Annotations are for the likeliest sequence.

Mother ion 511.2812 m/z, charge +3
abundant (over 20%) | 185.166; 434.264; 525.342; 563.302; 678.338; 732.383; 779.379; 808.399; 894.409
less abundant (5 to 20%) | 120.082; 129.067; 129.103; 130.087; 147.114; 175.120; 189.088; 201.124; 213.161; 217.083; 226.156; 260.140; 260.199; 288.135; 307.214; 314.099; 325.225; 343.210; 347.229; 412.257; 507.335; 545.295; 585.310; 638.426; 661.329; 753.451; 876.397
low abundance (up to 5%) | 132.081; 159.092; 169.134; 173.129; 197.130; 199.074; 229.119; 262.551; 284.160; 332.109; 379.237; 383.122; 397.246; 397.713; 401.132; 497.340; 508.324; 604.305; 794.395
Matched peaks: y1 +K at 147.114; y2 +I at 260.199; y3 +S at 347.229; y4 +S at 434.264; y5 +E at 563.302; y6 +D at 678.338; y7 +T at 779.379; y8 +D at 894.409; y11^2 +SLI at 604.305; b2 +KP at 226.156; b3 +V at 325.225; b4 +S at 412.257; b5 +L at 525.342; b6 +I at 638.426; b7 +D at 753.451; y1-H2O at 129.103; y1-NH3 at 130.087; y5-H2O at 545.295; y8-H2O at 876.397; b3-H2O at 307.214; b5-H2O at 507.335; int(PV-CO) at 169.134; int(SL-CO) at 173.129; int(DT-CO) at 189.088; int(PV) at 197.130; int(DT-H2O) at 199.074; int(SL) at 201.124; int(DT) at 217.083; int(ID) at 229.119; int(PVS) at 284.160; int(DTD-H2O) at 314.099; int(DTD) at 332.109; int(PVSL) at 397.246
Best candidate: KPVSLIDTDESSIK 0.99
PTMs: none | Chemical formula: C66H114N16O25 | Monoisotopic mass: 1530.8141 Da | Order not fixed by the main ion series: K1-P2

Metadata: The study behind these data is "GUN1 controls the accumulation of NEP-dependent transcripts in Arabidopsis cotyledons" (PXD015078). The specimen is from Arabidopsis thaliana. Soluble proteins from ground 6 DAS seedlings in HEPES buffer, short SDS-PAGE, in-gel trypsin digestion; nanoLC on a 40 cm C18 column, 60 min gradient, Q Exactive HF DDA (top 30). Sample conditions: strain: Col-0; genotype: wild type; material: seedlings (cotyledons); treatment: lincomycin; time: 6 days after sowing; extract: soluble protein fraction. Proteolysis: trypsin.